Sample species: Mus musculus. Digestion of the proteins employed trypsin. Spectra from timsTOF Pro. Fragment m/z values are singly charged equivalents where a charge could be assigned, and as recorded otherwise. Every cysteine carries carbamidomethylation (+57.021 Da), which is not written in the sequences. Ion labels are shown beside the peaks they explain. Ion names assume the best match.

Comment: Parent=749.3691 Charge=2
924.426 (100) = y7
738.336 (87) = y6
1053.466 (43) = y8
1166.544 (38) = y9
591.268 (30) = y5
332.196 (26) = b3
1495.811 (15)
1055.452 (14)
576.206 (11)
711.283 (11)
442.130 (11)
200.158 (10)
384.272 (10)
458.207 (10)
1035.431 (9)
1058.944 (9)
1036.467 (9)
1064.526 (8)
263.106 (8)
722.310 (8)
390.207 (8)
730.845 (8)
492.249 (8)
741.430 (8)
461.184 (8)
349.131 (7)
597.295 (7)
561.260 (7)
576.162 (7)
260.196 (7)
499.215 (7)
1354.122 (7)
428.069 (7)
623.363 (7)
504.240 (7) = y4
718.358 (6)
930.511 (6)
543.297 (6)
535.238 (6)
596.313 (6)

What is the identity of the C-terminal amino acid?
Arginine, written R.

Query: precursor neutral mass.
1496.724 Da. Working: subtract the proton mass 1.00728 from the m/z, then multiply by 2.

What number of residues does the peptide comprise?
12 amino acid residues.

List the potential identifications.
#1 ALFLEWFSEEAR: 99%

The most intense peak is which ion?
m/z 924.426 = y7; the last 7 residues (WFSEEAR), charge 1+.

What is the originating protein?
Succinate-semialdehyde dehydrogenase, mitochondrial (Aldh5a1, Q8BWF0), residues 149 to 160.